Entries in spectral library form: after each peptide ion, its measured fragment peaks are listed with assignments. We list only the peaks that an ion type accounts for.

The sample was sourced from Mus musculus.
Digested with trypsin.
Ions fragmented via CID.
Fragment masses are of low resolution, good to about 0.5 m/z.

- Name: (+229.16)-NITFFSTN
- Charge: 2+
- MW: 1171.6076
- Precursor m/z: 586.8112
#Ion m/z|Height|annotation
321.18|0.196|y3
457.14|0.047|b2
468.23|0.198|y4
558.19|0.081|b3
577.70|1.000|parent-H2O^2+
615.03|0.065|y5
705.33|0.248|b4
716.17|0.078|y6
852.32|0.525|b5
939.39|0.206|b6
1040.39|0.240|b7
Confidence: high, 99%

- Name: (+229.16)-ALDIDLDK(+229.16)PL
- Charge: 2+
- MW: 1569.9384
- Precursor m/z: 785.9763
#Ion m/z|Height|annotation
529.23|0.449|b3
568.26|0.101|y3-H2O
586.29|0.746|y3
587.25|0.074|y3 M+1
642.18|0.078|b4
671.89|0.992|b8^2+
701.42|0.088|y4
720.41|0.112|b9^2+
757.16|0.266|b5
758.20|0.160|b5 M+1
776.92|0.297|parent-H2O^2+
814.35|0.265|y5
815.53|0.085|y5 M+1
870.19|0.078|b6
929.33|0.117|y6
985.47|1.000|b7
1042.59|0.339|y7
1157.38|0.075|y8
Confidence: high, 99%

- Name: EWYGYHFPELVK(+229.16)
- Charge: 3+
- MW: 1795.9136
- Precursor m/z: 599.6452
#Ion m/z|Height|annotation
294.79|0.086|y3^2+
376.29|0.855|y1
377.20|0.082|y1 M+1
407.77|0.135|y5^2+
475.50|0.726|y2
518.16|0.113|b4-H2O
549.84|1.000|y7^2+
631.25|0.102|y8^2+
652.82|0.697|b10-H2O^2+
659.95|0.324|y9^2+
661.80|0.116|b10^2+
702.40|0.658|b11-H2O^2+
741.40|0.329|y10^2+
Confidence: high, 99%